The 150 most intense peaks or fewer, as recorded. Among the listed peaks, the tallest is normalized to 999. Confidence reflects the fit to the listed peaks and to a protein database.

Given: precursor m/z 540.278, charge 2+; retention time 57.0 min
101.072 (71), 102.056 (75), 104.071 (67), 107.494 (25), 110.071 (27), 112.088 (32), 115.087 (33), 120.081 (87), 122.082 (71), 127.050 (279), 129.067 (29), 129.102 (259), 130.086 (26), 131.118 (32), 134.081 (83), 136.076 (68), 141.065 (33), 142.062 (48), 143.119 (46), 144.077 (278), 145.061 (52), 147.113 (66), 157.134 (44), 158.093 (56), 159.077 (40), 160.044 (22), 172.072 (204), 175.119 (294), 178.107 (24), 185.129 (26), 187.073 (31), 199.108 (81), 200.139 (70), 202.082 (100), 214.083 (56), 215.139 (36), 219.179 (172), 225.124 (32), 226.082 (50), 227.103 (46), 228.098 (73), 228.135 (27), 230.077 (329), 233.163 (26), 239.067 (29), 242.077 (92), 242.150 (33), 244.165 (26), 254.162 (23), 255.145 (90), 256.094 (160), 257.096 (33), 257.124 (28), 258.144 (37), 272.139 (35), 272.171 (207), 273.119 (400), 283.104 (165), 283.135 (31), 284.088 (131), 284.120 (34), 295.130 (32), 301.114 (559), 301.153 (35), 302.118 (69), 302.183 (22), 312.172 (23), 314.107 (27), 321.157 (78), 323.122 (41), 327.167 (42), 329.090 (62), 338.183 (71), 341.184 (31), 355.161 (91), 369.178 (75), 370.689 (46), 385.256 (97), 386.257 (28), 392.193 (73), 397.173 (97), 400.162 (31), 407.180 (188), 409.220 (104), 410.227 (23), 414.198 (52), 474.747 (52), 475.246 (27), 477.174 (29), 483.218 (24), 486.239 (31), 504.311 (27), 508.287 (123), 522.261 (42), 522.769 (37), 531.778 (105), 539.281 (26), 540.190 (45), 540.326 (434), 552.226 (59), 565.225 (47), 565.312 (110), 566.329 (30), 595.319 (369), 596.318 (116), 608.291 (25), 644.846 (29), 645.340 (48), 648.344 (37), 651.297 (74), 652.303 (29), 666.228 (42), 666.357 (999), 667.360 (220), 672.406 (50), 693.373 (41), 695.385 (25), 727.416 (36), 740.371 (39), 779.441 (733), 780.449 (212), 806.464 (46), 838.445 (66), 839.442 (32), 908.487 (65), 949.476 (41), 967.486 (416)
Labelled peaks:
* 175.119 = y1 +R
* 338.183 = y2 +Y
* 409.220 = y3 +A
* 508.287 = y4 +V
* 595.319 = y5 +S
* 666.357 = y6 +A
* 779.441 = y7 +I
* 908.487 = y8 +E
* 172.072 = b1 +(cam)-N
* 301.114 = b2 +E
* 414.198 = b3 +I
* 158.093 = y1-NH3
* 321.157 = y2-NH3
* 392.193 = y3-NH3
* 648.344 = y6-H2O
* 283.104 = b2-H2O
* 284.088 = b2-NH3
* 397.173 = b3-NH3
* 144.077 = a1
* 273.119 = a2
* 141.065 = int(AS-H2O)
* 157.134 = int(IA-CO)
* 159.077 = int(AS)
* 185.129 = int(IA)
* 258.144 = int(ASV)
* 102.056 = imm. E
* 112.088 = imm. R-NH3
* 136.076 = imm. Y
* 302.118 = b2 isotope
* 410.227 = y3 isotope
* 596.318 = y5 isotope
* 667.360 = y6 isotope
* 780.449 = y7 isotope
Sequence: (cam)-NEIASVAYR
Estimated probability: 0.80
Next best: other [0.20]

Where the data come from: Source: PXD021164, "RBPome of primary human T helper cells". The biological source of the sample is Homo sapiens. Proteolysis: trypsin. Note that the data were acquired on Q Exactive HF with HCD fragmentation.